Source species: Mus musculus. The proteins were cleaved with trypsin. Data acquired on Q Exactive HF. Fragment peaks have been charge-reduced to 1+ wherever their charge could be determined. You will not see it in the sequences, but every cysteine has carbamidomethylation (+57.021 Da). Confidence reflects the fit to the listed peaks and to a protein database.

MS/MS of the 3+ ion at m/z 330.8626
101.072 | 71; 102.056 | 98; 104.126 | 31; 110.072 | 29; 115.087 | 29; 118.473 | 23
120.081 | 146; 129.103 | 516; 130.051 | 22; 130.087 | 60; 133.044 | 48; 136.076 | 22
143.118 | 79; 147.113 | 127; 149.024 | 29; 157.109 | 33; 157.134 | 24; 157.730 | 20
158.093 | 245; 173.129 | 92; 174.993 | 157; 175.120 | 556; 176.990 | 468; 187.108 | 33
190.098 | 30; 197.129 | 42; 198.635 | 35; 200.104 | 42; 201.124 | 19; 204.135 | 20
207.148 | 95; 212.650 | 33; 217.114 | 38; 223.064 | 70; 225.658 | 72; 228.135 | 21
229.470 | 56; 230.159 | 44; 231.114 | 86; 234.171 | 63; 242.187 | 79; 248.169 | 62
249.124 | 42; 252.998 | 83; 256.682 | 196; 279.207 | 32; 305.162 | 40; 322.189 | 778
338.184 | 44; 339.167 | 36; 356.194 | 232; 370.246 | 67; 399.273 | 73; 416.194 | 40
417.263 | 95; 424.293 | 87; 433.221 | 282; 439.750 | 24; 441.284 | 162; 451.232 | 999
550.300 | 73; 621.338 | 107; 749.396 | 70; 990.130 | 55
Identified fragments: 175.120: y1 +R, 322.189: y2 +F, 451.232: y3 +E, 550.300: y4 +V, 621.338: y5 +A, 749.396: y6 +Q, 242.187: b2 +LK, 370.246: b3 +Q, 441.284: b4 +A, 157.109: y1-H2O, 158.093: y1-NH3, 305.162: y2-NH3, 433.221: y3-H2O, 217.114: y3-H2O++, 200.104: int QA, 101.072: imm(Q), 102.056: imm(E), 120.081: imm(F)
Candidate sequences:
- LKQAVEFR: 0.98
Mods: none
Calculated monoisotopic mass: 989.5658 Da
Precursor error: +0.2 ppm
Backbone bonds with an ion: 6 of 7
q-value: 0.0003
Source protein: SAFB-like transcription modulator (Sltm, Q8CH25)
Organism: Mus musculus
Residues the ladder does not order: L1-K2